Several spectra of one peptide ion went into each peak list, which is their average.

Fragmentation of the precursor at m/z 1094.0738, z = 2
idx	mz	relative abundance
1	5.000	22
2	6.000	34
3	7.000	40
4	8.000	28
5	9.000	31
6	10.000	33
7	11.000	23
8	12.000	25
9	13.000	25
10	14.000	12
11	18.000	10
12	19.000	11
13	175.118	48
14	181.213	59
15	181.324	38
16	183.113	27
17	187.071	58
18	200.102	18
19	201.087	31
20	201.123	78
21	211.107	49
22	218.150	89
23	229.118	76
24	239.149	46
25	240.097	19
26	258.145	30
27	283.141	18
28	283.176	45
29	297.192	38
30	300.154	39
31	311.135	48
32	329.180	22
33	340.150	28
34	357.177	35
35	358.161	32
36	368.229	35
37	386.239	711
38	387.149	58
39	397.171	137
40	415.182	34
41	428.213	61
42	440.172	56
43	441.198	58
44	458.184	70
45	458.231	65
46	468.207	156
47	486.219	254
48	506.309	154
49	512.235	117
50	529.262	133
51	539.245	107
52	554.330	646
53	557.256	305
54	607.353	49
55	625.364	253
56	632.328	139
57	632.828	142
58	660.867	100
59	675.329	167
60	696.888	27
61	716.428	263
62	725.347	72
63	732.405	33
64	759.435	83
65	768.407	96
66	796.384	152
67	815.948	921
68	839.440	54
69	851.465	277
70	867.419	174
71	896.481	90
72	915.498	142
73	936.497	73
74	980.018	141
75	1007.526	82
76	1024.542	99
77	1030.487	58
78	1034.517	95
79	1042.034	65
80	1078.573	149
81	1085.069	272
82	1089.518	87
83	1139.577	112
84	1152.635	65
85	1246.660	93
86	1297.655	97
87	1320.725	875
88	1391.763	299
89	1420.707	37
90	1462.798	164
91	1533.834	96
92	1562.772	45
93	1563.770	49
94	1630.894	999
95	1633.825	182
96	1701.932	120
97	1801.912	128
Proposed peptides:
1) EVEGAAPAAAPAKQEAAAPAPAAK - secure, 99%
PTMs: none
Monoisotopic mass: 2186.1331 Da
Explained intensity: 73%
Protein match: Dihydrolipoyllysine-residue acetyltransferase component of pyruvate dehydrogenase complex (aceF, P06959)
Order not shown by the fragments: E1-V2, P11-A12, P19-A20, P21-A22, A23-K24
Peak assignments:
EG internal: 187.071
GAA internal: 200.102
EA internal: 201.087
a2: 201.123
b2-H2O: 211.107
y2: 218.150
b2: 229.118
PAK internal: 297.192
b3-H2O: 340.150
VEGA internal: 357.177
b3: 358.161
y4-H2O: 368.229
y4: 386.239
b4-H2O: 397.171
b4: 415.182
a5: 458.231
b5-H2O: 468.207
b5: 486.219
a6: 529.262
b6-H2O: 539.245
y6: 554.330
b6: 557.256
y7: 625.364
y14^2+: 660.867
b8: 725.347
b9: 796.384
y18^2+: 815.948
y19^2+: 851.465
b10: 867.419
y10: 896.481
y21^2+: 915.498
y22^2+: 980.018
y11: 1024.542
precursor-H2O^2+: 1085.069
y12: 1152.635
y14: 1320.725
y15: 1391.763
b15: 1420.707
y16: 1462.798
y17: 1533.834
b17: 1562.772
b17 isotope: 1563.770
y18: 1630.894
b18: 1633.825
y19: 1701.932
b20: 1801.912

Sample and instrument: Organism(s): Escherichia coli. Fragmentation = HCD.